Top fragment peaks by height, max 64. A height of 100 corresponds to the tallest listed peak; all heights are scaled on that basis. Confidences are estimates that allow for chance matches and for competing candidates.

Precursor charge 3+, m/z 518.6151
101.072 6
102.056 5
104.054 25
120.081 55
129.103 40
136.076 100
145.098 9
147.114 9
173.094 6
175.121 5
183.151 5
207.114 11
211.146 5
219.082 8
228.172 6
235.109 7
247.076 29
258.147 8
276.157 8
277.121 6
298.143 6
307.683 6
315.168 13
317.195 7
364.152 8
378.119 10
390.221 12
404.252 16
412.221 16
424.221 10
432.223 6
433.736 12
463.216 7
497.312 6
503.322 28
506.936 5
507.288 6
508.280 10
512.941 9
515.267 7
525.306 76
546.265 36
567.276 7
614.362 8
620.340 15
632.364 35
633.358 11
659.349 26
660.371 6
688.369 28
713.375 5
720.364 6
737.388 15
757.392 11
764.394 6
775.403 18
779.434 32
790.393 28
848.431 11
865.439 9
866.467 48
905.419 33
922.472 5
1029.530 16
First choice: KGEPLYSFEVKEK
P(correct): 0.99
PTMs: none
Molecular formula: C72H112N16O22
Monoisotopic mass: 1552.8137 Da
Error: +6.3 ppm
Explained intensity: 68%
Bonds covered: 11 of 12
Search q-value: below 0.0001
Protein match: Membrane fusion protein biotin-lipoyl like domain-containing protein (C3Y92_05345, A0A4P6HI28)
Residues: 69-81
Neutral mass: 1552.823 Da
Order not fixed by the main ion series: G2-E3
Explained peaks: 136.076 = Imm-Y, 525.306 = b5, 120.081 = Imm-F, 866.467 = y7, 129.103 = y1-H2O, 632.364 = y5, 779.434 = y6, 688.369 = b6, 503.322 = y4, 775.403 = b7, 1029.530 = y8, 404.252 = y3, 412.221 = b4, 620.340 = y10++, 315.168 = b3, 433.736 = y7++, 390.221 = y6++, 207.114 = int(SF-CO), 757.392 = b7-H2O, 508.280 = b5-NH3, 147.114 = y1, 512.941 = parent-NH3+++, 258.147 = y2-H2O, 276.157 = y2, 364.152 = int(SFE), 235.109 = int(SF), 515.267 = y8++, 497.312 = a5, 277.121 = int(FE), 660.371 = a6, 298.143 = b3-NH3, 228.172 = int(VK), 307.683 = y5-H2O++, 102.056 = Imm-E, 183.151 = int(PL-CO), 211.146 = int(PL), 922.472 = b8, 713.375 = y12++
Probably co-isolated: MDMLNDAAR, charge 2, m/z 518.73; its peaks: 175.121 = y1, 247.076 = b2, 317.195 = y3, 378.119 = b3, 432.223 = y4, 546.265 = y5, 659.349 = y6, 790.393 = y7, 905.419 = y8

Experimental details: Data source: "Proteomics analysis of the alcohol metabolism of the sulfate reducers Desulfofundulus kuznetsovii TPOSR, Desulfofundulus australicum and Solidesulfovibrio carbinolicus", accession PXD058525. Conditions of this sample: material: cells; genotype: wild type; treatment: electron donor: ethanol; dose: 20 mM; medium: sulfate basal medium with cobalt and vitamin B12; time: mid-exponential phase. Protease used: trypsin. MS instrument: Orbitrap Exploris 480 | fragmentation: HCD.